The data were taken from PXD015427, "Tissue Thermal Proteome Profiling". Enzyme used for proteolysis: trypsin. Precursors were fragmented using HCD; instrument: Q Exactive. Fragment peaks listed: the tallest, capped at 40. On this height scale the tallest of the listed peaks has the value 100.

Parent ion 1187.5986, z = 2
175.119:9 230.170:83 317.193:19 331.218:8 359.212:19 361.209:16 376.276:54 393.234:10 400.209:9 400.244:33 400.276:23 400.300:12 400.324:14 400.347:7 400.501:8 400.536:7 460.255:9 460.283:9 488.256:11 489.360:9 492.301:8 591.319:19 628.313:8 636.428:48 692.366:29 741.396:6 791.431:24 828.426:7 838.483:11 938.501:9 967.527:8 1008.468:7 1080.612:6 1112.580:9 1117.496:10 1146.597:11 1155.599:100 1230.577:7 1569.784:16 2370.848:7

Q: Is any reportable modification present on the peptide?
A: Yes. Reportable: a TMT 6/10/11-plex tag on the N-terminus, oxidation on M3, carbamidomethylation on C7 and a TMT 6/10/11-plex tag on K16.

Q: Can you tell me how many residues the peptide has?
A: It contains 16 residues.

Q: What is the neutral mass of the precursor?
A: 2373.183 Da, obtained as 2 × (m/z − 1.00728).

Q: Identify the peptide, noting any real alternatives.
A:
#1 [+229.1629]-EEM[+15.9949]GISC[+57.0215]ELLESDFLK[+229.1629] - almost certain, 99%

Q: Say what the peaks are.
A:
230.170: intact tag
331.218: a1+
359.212: b1+
376.276: y1+
460.255: a2+
488.256: b2+
489.360: y2+
628.313: b4-CH4SO+
636.428: y3+
741.396: b5-CH4SO+
828.426: b6-CH4SO+
838.483: y5+
967.527: y6+
1080.612: y7+
1117.496: b8-CH4SO+
1155.599: prec-CH4SO++
1569.784: y11+

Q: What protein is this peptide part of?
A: Integrin subunit alpha 9 (Itga9, D3ZN51), residues 811 to 826.

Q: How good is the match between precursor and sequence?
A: With a calculated m/z of 1187.5997, the error comes to -1.0 ppm.